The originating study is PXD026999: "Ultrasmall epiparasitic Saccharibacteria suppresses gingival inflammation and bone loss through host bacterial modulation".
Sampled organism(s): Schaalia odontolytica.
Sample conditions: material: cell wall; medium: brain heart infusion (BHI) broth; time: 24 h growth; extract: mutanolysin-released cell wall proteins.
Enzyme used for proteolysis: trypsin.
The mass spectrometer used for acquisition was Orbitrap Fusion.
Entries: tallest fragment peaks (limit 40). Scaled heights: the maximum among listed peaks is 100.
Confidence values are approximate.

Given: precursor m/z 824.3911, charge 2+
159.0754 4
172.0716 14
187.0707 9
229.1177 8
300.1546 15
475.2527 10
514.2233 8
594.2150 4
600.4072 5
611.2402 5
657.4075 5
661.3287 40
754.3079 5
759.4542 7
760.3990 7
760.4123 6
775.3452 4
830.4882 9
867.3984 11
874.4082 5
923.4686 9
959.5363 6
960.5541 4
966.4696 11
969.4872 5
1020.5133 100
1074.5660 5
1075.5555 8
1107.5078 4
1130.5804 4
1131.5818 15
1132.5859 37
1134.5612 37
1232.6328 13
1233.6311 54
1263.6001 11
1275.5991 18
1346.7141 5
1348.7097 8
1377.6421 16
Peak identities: 475.2527 [y4]; 661.3287 [y5]; 760.3990 [y6]; 923.4686 [y7]; 1020.5133 [y8]; 1134.5612 [y9]; 1263.6001 [y10]; 1377.6421 [y11]; 172.0716 [b2]; 514.2233 [b5]; 611.2402 [b6-17]; 775.3452 [internal PYVWDN]
Putative peptide: GNVNENPYVWDNVK [almost certain, 99%]
Modifications: none; Molecular formula: C73H106N20O24; Cleavages seen: 9 of 13; Precursor neutral mass: 1646.768 Da; Residues whose order the peaks leave open: G1-N2, D11-K14